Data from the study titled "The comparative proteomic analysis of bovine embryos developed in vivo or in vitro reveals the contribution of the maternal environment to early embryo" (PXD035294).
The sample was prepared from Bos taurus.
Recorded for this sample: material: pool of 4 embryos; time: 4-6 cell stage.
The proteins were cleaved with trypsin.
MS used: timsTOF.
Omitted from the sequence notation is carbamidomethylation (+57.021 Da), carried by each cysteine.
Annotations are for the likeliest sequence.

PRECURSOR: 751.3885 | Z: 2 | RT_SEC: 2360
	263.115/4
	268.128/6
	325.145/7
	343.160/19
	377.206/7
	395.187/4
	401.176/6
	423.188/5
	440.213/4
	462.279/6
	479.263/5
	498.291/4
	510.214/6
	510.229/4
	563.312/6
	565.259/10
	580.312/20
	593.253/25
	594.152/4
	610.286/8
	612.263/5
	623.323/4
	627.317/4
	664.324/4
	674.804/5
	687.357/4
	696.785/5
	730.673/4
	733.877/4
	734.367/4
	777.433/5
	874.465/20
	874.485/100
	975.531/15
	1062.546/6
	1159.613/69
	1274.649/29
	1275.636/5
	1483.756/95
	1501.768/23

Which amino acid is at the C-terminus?
K, that is, lysine.

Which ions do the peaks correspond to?
y3 377.21, y7 777.43, y8 874.49, y9 975.53, y11 1159.61, y11^2 580.31, y12 1274.65, y13^2 687.36, b3 343.16, b4 440.21, y9-18^2 479.26, b4-17 423.19, b5-17 510.21, b6-18 610.29, parent 1501.77, int(PSLTV) 498.29

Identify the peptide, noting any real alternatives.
{"QVDPSTPSLTVTEK": "near certain"}

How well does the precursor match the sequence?
Calculation gives m/z 751.3909, hence an error of -3.1 ppm.

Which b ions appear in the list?
b3 and b4.